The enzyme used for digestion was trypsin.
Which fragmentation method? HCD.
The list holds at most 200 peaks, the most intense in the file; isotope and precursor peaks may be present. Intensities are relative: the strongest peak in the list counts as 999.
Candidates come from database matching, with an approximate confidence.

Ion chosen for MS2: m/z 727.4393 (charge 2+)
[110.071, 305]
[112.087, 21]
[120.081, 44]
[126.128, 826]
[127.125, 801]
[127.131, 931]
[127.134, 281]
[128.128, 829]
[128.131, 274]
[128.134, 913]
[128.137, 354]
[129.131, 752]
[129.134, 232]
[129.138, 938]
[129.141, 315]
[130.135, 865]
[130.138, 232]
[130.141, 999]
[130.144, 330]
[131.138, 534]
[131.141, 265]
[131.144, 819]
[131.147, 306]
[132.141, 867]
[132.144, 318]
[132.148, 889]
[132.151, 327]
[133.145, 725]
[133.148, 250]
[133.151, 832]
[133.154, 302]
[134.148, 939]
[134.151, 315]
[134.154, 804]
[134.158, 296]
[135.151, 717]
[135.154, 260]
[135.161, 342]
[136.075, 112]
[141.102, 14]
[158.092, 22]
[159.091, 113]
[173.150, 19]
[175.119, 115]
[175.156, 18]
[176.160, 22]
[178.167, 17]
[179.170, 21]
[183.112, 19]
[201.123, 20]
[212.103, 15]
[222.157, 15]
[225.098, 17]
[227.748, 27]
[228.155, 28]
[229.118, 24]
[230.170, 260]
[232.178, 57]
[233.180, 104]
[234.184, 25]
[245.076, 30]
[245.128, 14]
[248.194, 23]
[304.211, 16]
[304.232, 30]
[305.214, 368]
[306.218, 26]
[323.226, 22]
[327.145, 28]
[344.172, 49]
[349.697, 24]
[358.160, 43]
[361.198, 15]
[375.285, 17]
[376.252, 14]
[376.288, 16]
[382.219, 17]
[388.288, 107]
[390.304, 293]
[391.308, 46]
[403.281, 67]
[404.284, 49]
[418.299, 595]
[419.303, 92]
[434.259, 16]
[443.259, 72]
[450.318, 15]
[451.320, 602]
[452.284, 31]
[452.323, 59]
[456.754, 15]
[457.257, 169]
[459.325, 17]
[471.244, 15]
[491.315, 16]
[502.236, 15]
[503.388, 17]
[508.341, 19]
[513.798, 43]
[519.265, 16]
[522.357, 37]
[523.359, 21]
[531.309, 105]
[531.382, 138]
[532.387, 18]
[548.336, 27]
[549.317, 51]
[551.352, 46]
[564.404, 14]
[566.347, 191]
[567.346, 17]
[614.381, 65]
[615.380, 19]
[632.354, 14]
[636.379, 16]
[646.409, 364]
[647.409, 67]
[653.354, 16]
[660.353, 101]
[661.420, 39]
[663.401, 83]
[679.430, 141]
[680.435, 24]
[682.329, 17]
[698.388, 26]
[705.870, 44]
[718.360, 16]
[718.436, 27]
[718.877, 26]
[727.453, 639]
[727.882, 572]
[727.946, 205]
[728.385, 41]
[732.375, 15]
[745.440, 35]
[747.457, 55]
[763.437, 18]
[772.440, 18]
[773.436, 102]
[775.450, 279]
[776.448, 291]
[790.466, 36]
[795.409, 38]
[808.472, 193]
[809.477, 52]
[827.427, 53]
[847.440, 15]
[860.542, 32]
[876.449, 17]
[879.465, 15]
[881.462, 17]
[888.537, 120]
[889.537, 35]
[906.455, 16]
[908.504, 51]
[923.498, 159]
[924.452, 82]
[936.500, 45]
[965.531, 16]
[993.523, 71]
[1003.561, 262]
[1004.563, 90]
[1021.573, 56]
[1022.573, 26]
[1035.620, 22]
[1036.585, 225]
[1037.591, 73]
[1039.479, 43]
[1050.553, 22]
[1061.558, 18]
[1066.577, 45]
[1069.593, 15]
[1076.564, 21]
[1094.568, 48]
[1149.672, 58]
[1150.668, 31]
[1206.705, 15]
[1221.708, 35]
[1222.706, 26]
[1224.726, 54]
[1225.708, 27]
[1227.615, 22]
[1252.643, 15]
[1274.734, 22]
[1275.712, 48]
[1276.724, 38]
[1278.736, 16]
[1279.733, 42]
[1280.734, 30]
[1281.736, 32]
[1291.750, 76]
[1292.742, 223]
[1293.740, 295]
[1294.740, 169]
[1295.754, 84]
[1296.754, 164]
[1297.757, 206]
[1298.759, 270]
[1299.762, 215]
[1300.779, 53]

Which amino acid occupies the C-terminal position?
K = lysine.

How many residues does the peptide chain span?
Residues: 7.

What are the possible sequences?
* (tmtpro)-ILDELDK(tmtpro) (confidence 99%)

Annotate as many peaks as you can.
tag reporter 126.128
tag reporter 127.125
tag reporter 127.131
tag reporter 127.134
tag reporter 128.128
tag reporter 128.131
tag reporter 128.134
tag reporter 128.137
tag reporter 129.131
tag reporter 129.134
tag reporter 129.138
tag reporter 129.141
tag reporter 130.135
tag reporter 130.138
tag reporter 130.141
tag reporter 130.144
tag reporter 131.138
tag reporter 131.141
tag reporter 131.144
tag reporter 131.147
tag reporter 132.141
tag reporter 132.144
tag reporter 132.148
tag reporter 132.151
tag reporter 133.145
tag reporter 133.148
tag reporter 133.151
tag reporter 133.154
tag reporter 134.148
tag reporter 134.151
tag reporter 134.154
tag reporter 134.158
tag reporter 135.151
tag reporter 135.154
tag reporter 135.161
tag ion 305.214
tag ion M+1 306.218
LDE internal 358.160
a1 390.304
a1 M+1 391.308
b1 418.299
b1 M+1 419.303
y1 451.320
y1 M+1 452.323
LDEL internal 471.244
a2 503.388
b2 531.382
b2 M+1 532.387
y2-H2O 548.336
y2-NH3 549.317
y2 566.347
y2 M+1 567.346
b3 646.409
b3 M+1 647.409
y3-H2O 661.420
y3 679.430
y3 M+1 680.435
p-H2O^2 718.436
a4 747.457
b4 775.450
y4-H2O 790.466
y4 808.472
y4 M+1 809.477
a5 860.542
b5 888.537
b5 M+1 889.537
y5 923.498
b6 1003.561
b6 M+1 1004.563
y6 1036.585
y6 M+1 1037.591

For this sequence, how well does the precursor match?
Computed m/z 727.4415, giving -3.1 ppm error.

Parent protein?
RNA polymerase II-associated protein 3 (RPAP3, Q9H6T3), residues 101 to 107.

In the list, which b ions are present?
b1, b2, b3, b4, b5 and b6.